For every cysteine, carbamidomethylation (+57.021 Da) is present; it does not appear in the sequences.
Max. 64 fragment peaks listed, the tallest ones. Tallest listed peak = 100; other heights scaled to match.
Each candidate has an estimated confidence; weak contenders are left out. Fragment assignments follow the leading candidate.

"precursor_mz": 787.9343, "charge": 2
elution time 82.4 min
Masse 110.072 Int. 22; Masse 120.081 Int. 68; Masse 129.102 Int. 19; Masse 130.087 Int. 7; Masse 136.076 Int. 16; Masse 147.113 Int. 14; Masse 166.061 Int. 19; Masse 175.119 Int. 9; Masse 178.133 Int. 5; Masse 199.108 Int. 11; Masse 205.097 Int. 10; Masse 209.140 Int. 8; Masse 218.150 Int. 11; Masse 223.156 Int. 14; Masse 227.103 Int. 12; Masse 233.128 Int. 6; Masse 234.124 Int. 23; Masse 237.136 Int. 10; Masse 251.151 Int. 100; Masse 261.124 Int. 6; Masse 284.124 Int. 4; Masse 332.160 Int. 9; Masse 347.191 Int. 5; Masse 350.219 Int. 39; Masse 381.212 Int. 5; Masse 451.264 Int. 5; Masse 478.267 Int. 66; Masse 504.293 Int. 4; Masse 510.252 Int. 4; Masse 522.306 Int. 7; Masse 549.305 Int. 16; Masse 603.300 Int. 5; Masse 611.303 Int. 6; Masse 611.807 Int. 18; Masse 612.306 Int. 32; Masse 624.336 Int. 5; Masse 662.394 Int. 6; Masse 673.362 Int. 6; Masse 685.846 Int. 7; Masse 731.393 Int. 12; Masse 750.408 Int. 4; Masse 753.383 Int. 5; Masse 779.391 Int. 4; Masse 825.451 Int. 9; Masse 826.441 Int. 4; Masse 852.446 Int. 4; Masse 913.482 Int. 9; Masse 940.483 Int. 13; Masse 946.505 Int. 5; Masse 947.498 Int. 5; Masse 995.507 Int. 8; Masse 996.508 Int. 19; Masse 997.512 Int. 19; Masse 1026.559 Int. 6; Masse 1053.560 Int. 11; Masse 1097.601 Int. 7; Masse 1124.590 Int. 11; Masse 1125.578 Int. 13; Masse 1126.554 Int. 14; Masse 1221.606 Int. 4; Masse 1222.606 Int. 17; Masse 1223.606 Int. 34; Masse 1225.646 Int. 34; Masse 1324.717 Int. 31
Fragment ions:
y1: 147.113
y2: 218.150
y3: 381.212
y4: 478.267
y5: 549.305
y6: 662.394
y7: 825.451
y8: 940.483
y9: 1053.560
y10: 1124.590
y11: 1225.646
y12: 1324.717
y13^2: 731.393
b2: 251.151
b3: 350.219
b4: 451.264
b5: 522.306
b7: 750.408
b8: 913.482
b9: 1026.559
b10: 1097.601
y1-H2O: 129.102
y1-NH3: 130.087
b5-H2O: 504.293
a2: 223.156
internal-HV-CO: 209.140
internal-PY-CO: 233.128
internal-HV: 237.136
internal-PY: 261.124
internal-APY: 332.160
immonium H: 110.072
immonium Y: 136.076
Proposed sequence: LHVTALDYLAPYAK (0.99)
Modifications: none
Chemical formula: C75H115N17O20
Bonds covered: 13 of 13
Protein's organism: Homo sapiens
Neutral mass: 1573.854 Da

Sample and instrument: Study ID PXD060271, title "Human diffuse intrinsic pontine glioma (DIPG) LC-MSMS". Sample origin: Homo sapiens. Protease for the digest: trypsin. Precursors were fragmented using HCD; instrument: Q Exactive HF.